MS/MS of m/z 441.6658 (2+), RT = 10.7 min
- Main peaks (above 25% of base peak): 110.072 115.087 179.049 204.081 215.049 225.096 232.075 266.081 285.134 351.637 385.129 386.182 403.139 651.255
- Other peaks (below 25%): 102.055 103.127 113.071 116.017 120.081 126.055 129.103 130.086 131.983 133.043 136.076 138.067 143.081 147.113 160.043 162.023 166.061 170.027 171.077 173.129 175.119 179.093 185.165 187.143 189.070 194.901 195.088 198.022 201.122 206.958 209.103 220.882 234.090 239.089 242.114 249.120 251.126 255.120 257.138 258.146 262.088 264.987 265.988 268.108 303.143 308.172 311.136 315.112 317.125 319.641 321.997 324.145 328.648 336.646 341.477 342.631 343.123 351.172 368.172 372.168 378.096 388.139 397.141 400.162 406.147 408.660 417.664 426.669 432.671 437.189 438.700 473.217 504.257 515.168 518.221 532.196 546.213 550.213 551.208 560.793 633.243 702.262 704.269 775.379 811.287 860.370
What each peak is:
110.072,immonium H
120.081,immonium F
133.043,immonium C(cam)
179.049,y1
204.081,a2
232.075,b2
266.081,y2
315.112,b3-H2O
317.125,y5-H2O^2+
368.172,internal-TFH-H2O
372.168,internal-FHS
385.129,y3-H2O
386.182,internal-TFH
397.141,y6-H2O^2+
403.139,y3
406.147,y6^2+
473.217,internal-TFHS
532.196,y4-H2O
546.213,internal-C(cam)TFH
550.213,y4
633.243,y5-H2O
651.255,y5
811.287,y6
Shortlist:
1) AC(cam)TFHSC(cam) (prob. 99%)
Modified residues: carbamidomethylation on C2 and carbamidomethylation on C7
Molecular formula: C35H51N11O12S2
Monoisotopic mass: 881.3160 Da
Precursor mass error: +1.2 ppm
Share of listed intensity explained: 47%
Bonds covered: 6 of 6
Neutral mass: 881.317 Da

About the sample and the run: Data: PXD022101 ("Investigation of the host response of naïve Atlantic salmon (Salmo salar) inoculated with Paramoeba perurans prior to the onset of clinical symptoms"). organism=Salmo salar. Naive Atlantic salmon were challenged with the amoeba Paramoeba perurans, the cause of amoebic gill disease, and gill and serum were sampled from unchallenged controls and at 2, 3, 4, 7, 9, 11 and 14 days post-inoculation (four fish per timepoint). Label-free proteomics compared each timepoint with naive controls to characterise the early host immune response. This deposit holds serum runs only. Protein digestion was performed with trypsin. Measured on Q Exactive (HCD).